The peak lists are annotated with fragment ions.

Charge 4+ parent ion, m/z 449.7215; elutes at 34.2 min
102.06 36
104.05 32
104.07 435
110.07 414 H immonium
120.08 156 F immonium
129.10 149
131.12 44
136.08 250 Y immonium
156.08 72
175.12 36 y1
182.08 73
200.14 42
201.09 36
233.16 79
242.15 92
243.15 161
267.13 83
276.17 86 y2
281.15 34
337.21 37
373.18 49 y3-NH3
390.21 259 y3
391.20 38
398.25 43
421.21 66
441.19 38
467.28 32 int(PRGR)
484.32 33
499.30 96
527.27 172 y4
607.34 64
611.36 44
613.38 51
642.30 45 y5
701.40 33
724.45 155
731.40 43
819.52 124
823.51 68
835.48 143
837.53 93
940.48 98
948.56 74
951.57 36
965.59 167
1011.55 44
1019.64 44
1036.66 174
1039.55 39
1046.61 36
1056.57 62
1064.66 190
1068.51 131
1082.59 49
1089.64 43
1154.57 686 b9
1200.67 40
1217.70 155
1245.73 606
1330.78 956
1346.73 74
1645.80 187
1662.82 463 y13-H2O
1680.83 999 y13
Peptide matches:
  DPRGRFYYVDHNTR (90%)
PTMs: none; Share of listed intensity explained: 39%; Bond coverage: 6 of 13; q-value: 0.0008; Protein match: NEDD4-like E3 ubiquitin-protein ligase WWP2 (WWP2, O00308); Location: 341-354; Observed mass: 1794.857 Da

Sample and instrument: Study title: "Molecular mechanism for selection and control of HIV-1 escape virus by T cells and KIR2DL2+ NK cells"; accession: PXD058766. Species in the dataset: Homo sapiens and Human immunodeficiency virus 1. Sample details: strain: CD4.221-C*12:02; material: B lymphoblastoid cells; treatment: HIV-1 NL4-3 PolV472A infection; genotype: virus Pol V472A mutant; time: 3 days post infection; extract: HLA class I peptides (W6/32 immunoprecipitation); fraction: odd fraction pool. Proteolytic digestion was not part of the sample preparation. Data acquired on Q Exactive HF.